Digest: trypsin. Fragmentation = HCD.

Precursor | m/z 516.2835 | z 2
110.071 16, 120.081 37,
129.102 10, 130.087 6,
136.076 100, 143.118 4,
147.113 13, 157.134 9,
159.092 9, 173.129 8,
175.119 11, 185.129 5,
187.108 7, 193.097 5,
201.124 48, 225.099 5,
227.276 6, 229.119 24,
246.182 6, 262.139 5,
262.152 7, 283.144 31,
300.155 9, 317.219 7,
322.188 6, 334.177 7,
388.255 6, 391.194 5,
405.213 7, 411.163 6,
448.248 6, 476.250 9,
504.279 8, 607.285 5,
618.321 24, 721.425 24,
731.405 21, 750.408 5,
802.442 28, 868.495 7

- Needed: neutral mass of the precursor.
  By the relation M = (m/z − 1.00728) × 2, M is 1030.552 Da.

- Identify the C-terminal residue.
  Lysine (K).

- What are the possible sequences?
  - YFGYLAAVK - 0.99

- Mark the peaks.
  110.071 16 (?), 120.081 37 (immonium F),
129.102 10 (y1-H2O), 130.087 6 (y1-NH3),
136.076 100 (immonium Y), 143.118 4 (?),
147.113 13 (y1), 157.134 9 (internal LA-CO),
159.092 9 (?), 173.129 8 (?),
175.119 11 (?), 185.129 5 (internal LA),
187.108 7 (?), 193.097 5 (?),
201.124 48 (?), 225.099 5 (?),
227.276 6 (?), 229.119 24 (?),
246.182 6 (y2), 262.139 5 (?),
262.152 7 (?), 283.144 31 (a2),
300.155 9 (?), 317.219 7 (y3),
322.188 6 (?), 334.177 7 (internal GYL),
388.255 6 (y4), 391.194 5 (?),
405.213 7 (internal GYLA), 411.163 6 (?),
448.248 6 (?), 476.250 9 (?),
504.279 8 (?), 607.285 5 (?),
618.321 24 (?), 721.425 24 (y7),
731.405 21 (?), 750.408 5 (?),
802.442 28 (?), 868.495 7 (y8)

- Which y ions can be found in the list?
  y1, y2, y3, y4, y7 and y8.